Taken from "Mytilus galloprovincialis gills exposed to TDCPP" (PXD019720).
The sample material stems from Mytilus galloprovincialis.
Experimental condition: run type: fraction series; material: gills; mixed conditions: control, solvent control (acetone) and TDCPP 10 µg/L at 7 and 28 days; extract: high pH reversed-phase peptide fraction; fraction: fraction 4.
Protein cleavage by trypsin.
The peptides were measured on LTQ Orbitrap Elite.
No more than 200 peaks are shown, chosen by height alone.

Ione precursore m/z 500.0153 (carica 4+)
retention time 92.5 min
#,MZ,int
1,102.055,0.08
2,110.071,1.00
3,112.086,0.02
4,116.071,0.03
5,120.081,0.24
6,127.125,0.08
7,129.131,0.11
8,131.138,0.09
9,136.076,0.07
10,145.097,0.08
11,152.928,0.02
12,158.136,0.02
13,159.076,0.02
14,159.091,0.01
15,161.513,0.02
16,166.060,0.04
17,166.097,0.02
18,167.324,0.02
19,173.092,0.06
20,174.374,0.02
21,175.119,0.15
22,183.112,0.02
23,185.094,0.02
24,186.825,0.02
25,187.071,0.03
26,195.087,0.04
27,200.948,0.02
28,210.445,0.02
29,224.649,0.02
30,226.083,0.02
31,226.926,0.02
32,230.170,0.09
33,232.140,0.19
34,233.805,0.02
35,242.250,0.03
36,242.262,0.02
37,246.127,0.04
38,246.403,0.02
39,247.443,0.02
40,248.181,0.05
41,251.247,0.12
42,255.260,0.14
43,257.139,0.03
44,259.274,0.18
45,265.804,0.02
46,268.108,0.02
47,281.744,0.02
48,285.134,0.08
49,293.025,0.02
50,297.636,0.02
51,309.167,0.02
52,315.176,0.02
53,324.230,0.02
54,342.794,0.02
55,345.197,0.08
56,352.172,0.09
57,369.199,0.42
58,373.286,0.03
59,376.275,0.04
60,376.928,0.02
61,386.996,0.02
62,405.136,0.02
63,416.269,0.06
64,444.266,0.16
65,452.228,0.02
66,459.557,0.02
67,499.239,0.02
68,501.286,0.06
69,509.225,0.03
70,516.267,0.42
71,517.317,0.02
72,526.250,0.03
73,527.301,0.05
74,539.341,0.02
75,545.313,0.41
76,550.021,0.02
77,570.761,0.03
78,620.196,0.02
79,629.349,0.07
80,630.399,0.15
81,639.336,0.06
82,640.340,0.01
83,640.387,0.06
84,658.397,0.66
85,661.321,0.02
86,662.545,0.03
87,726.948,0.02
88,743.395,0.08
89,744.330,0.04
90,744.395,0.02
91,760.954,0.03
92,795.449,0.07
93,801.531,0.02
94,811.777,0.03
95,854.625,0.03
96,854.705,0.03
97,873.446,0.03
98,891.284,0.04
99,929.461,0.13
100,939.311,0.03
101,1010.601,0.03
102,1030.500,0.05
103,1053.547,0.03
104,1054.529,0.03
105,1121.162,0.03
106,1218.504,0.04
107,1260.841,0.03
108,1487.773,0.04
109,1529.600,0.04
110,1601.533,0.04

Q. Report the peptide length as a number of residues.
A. It has 16 residues.

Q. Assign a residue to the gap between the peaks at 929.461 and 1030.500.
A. The spacing of 101.039 matches threonine (T), whose residue mass is 101.048.

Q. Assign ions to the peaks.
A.
- 102.055: immonium E
- 110.071: immonium H
- 112.086: immonium R-NH3
- 120.081: immonium F
- 127.125: reporter
- 129.131: reporter
- 131.138: reporter
- 145.097: TA-CO internal
- 159.076: TG internal
- 173.092: TA internal
- 175.119: y1
- 187.071: GE internal
- 195.087: HG internal
- 230.170: intact tag
- 232.140: y2
- 257.139: FH-CO internal
- 285.134: FH internal
- 315.176: y5^2
- 345.197: b1
- 352.172: y3-NH3
- 369.199: y3
- 416.269: a2
- 444.266: b2
- 516.267: y4
- 517.317: a3
- 527.301: b3-H2O
- 545.313: b3
- 629.349: y5
- 630.399: a4
- 640.387: b4-H2O
- 658.397: b4
- 661.321: y12-H2O^2
- 743.395: y6
- 744.395: y6 M+1
- 795.449: b5
- 929.461: y8
- 1030.500: y9

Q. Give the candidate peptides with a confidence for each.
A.
1. (tmt)-DVTLHTATGENLFHGR 0.99

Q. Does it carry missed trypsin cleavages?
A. No missed cleavages.

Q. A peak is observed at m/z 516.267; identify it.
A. m/z 516.267 is y4: the last 4 residues (FHGR), charge 1+.

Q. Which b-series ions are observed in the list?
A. b1, b2, b3, b4 and b5.

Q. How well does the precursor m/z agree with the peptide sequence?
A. Theoretical m/z = 500.0155, thus error = -0.4 ppm.